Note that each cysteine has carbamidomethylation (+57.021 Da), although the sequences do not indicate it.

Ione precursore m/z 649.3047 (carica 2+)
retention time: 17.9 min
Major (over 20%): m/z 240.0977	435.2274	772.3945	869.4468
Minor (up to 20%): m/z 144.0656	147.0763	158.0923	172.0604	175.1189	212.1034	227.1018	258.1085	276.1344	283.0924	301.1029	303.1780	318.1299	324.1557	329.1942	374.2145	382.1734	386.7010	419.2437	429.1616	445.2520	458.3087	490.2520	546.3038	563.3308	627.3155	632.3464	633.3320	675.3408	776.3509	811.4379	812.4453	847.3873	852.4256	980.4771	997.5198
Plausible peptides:
  [+42.0106]-EEQPPETAAQR	99%
Modifications: acetylation on the N-terminus | Calculated monoisotopic mass: 1296.5946 Da | Mass error: +0.2 ppm | Share of listed intensity explained: 88% | Organism: Homo sapiens | Stretches of unproven order: none
Marked peaks:
175.1189  y1
303.1780  y2
374.2145  y3
445.2520  y4
546.3038  y5
675.3408  y6
772.3945  y7
386.7010  y7^2
869.4468  y8
435.2274  y8^2
172.0604  b1
301.1029  b2
429.1616  b3
158.0923  y1-NH3
852.4256  y8-NH3
980.4771  y9-NH3
490.2520  y9-H2O^2
283.0924  b2-H2O
144.0656  a1
227.1018  PE internal
240.0977  EQ-H2O internal
258.1085  EQ internal
324.1557  PPE internal

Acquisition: Species of origin: Homo sapiens. Sample conditions: run type: fraction series; strain: Jurkat; material: cell lysate; extract: ubiquitinated peptides (COFRADIC enrichment); method: Q Exactive. The technique used to fragment the peptides was HCD.